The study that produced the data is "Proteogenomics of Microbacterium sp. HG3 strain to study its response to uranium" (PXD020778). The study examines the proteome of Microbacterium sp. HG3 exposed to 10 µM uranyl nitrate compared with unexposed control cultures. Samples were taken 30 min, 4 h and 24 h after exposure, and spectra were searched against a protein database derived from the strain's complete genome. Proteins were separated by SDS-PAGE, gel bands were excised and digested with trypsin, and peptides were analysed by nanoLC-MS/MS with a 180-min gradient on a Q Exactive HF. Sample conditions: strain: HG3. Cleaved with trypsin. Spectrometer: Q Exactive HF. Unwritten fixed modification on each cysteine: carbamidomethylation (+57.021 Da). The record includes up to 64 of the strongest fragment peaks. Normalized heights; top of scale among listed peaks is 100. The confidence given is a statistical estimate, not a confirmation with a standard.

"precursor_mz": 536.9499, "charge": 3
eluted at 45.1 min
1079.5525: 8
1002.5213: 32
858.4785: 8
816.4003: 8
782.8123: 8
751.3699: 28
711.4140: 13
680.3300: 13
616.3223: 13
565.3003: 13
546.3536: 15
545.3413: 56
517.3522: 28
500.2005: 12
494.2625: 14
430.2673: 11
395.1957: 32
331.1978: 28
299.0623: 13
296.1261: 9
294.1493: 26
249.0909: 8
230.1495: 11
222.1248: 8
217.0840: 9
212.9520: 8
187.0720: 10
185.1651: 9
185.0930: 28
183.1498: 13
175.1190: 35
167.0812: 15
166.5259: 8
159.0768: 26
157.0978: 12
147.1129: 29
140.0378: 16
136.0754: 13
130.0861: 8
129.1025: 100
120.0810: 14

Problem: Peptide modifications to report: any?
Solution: Reportable modification: yes; oxidation on M14.

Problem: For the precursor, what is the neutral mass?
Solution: Applying (m/z − 1.00728) × 3 yields 1607.828 Da.

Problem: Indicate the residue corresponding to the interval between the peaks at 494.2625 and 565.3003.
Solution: The step is 71.0378; alanine (A) has residue mass 71.0371 and matches it.

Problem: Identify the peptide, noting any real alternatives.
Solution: {"KIFGVPSEADAVTM[Oxidation]K": 0.99}

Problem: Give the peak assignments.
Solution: F immonium 120.0810; y1-H2O 129.1025; y1-NH3 130.0861; y1 147.1129; y2-CH4SO 230.1495; y2 294.1493; y3-CH4SO 331.1978; y3 395.1957; y4-CH4SO 430.2673; y4 494.2625; int(PSEAD) 500.2005; a5 517.3522; b5 545.3413; y5 565.3003; y6 680.3300; b7-H2O 711.4140; y7 751.3699; b8 858.4785

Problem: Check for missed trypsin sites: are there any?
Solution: 1 found, after K1.